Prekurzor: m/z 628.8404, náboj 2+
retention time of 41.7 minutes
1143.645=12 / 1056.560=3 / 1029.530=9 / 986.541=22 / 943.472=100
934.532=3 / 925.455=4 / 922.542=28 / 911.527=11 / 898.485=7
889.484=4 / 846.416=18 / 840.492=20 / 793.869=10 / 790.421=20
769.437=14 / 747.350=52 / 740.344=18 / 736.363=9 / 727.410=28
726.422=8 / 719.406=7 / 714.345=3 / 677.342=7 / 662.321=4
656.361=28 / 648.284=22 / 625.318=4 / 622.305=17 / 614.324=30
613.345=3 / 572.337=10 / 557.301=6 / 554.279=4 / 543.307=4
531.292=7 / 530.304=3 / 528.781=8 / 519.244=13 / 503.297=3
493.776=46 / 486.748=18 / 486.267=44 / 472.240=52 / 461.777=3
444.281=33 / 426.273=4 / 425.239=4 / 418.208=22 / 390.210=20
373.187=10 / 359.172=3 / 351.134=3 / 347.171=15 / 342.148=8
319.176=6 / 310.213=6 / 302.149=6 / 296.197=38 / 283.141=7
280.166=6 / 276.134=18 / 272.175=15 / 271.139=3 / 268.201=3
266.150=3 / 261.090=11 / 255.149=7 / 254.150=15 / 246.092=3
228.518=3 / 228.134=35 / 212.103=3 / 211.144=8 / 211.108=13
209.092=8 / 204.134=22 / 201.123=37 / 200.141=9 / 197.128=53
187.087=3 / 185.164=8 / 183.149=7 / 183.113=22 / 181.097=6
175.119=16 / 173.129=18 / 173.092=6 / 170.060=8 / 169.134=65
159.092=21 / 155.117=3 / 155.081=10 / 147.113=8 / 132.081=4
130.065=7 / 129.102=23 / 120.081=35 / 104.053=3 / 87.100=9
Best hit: LSLPVVEEADGK
Conf.: firm, 99%
Other contenders: n/a
Modified residues: none
Share of listed intensity explained: 31%
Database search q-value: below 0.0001
Neutral mass: 1255.666 Da
Peak labels: 129.102 y1-H2O, 147.113 y1, 173.129 a2, 183.113 b2-H2O, 201.123 b2, 204.134 y2, 296.197 b3-H2O, 310.213 int(LPV), 425.239 int(PVVE), 472.240 y9++, 519.244 y5, 528.781 y10++, 554.279 int(PVVEE), 625.318 int(PVVEEA), 648.284 y6, 747.350 y7, 846.416 y8, 925.455 y9-H2O, 943.472 y9, 1056.560 y10
Further peaks fit a co-eluting peptide: AGFAAIIGAPNAGK/2 at m/z 629.35, with 276.134 b3, 347.171 b4, 418.208 b5, 486.267 y5, 531.292 b6, 557.301 y6, 614.324 y7, 727.410 y8, 840.492 y9, 911.527 y10

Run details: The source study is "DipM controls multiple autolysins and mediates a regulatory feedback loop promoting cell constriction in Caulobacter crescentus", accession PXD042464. The sample derives from Caulobacter vibrioides. Experimental condition: strain: NA1000 derivative; material: cells; extract: anti-FLAG co-immunoprecipitation after formaldehyde crosslinking. The digesting enzyme was trypsin. The measurements used Q Exactive Plus as the mass spectrometer and HCD for fragmentation.